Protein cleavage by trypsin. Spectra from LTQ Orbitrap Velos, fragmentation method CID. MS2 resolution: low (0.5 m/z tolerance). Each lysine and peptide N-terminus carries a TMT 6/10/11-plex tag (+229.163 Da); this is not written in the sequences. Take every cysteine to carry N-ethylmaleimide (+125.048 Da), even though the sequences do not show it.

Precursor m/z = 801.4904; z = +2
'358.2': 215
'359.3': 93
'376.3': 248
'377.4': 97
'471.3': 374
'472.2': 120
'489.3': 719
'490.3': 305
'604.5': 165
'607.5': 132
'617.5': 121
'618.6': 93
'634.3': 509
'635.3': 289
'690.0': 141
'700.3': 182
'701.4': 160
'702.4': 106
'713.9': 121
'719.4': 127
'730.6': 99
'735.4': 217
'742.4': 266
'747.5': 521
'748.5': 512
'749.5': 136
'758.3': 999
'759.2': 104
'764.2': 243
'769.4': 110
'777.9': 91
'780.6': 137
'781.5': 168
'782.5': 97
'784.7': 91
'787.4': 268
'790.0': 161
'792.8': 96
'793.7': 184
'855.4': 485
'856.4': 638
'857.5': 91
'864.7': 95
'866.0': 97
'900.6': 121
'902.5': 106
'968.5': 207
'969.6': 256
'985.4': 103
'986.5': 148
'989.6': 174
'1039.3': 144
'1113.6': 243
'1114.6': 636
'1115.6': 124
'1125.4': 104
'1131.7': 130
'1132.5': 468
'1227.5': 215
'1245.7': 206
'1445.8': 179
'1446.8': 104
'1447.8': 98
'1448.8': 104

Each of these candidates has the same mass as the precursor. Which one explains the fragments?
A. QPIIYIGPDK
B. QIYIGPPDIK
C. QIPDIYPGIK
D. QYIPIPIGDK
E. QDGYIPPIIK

QIYIGPPDIK, listed as B.

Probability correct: 0.99
Marked peaks: 376.3 = y1, 489.3 = y2, 604.5 = y3, 701.4 = y4, 855.4 = y6, 968.5 = y7, 1131.7 = y8, 358.2 = b1, 471.3 = b2, 634.3 = b3, 747.5 = b4, 1113.6 = b8, 1114.6 = y8-NH3, 787.4 = b5-NH3, 719.4 = a4, 472.2 = b2 13C, 490.3 = y2 13C, 1115.6 = y8-NH3 13C